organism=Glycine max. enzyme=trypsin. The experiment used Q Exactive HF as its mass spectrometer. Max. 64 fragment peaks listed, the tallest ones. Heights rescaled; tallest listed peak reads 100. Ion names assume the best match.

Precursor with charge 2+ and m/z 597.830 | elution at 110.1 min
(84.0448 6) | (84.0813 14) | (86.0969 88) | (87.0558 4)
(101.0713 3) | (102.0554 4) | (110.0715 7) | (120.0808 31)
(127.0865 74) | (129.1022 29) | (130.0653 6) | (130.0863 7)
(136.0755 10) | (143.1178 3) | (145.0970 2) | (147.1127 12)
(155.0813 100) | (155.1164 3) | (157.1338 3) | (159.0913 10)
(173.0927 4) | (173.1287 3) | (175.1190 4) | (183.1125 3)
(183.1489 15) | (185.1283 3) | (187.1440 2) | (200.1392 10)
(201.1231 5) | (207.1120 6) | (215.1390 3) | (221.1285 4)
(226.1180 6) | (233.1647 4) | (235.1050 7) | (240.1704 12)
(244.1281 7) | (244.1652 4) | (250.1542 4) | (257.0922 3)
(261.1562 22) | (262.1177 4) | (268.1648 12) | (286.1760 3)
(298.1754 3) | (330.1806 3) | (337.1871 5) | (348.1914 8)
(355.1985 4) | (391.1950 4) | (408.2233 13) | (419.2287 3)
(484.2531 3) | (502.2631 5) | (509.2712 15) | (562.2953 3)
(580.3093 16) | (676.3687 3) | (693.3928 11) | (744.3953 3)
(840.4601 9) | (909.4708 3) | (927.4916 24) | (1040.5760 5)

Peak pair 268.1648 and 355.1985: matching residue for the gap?
The peaks are 87.0337 apart, matching serine (S) with residue mass 87.0320.

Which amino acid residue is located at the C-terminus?
That is lysine (K).

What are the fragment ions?
84.0813 is Imm-K-NH3, 86.0969 is Imm-L/I, 87.0558 is Imm-N, 120.0808 is Imm-F, 127.0865 is a2, 129.1022 is y1-H2O, 130.0863 is y1-NH3, 145.0970 is internal AT-CO, 147.1127 is y1, 155.0813 is b2, 157.1338 is internal LA-CO, 173.0927 is internal AT, 173.1287 is internal IS-CO, 183.1125 is internal IS-H2O, 185.1283 is internal LA, 201.1231 is internal IS, 240.1704 is a3, 244.1281 is y2-NH3, 250.1542 is b3-H2O, 261.1562 is y2, 262.1177 is internal FN, 268.1648 is b3, 286.1760 is internal LAT, 298.1754 is internal PIS, 330.1806 is internal ISF-H2O, 337.1871 is b4-H2O, 348.1914 is internal ISF, 355.1985 is b4, 391.1950 is y3-NH3, 408.2233 is y3, 419.2287 is internal SFLA, 484.2531 is b5-H2O, 502.2631 is b5, 509.2712 is y4, 562.2953 is y5-H2O, 580.3093 is y5, 676.3687 is y6-NH3, 693.3928 is y6, 840.4601 is y7, 927.4916 is y8, 1040.5760 is y9

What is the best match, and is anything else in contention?
GPISFLATFNK 0.99

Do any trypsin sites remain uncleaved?
Missed sites: 0.

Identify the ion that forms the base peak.
The peak at m/z 155.0813 comes from b2, that is, the first 2 residues (GP), charge 1+.

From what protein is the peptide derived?
Chlorophyll a-b binding protein, chloroplastic (LOC100794604, I1LMQ5), residues 272 to 282; the same sequence is also encoded elsewhere (other genes: 2).

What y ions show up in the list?
y1, y2, y3, y4, y5, y6, y7, y8 and y9.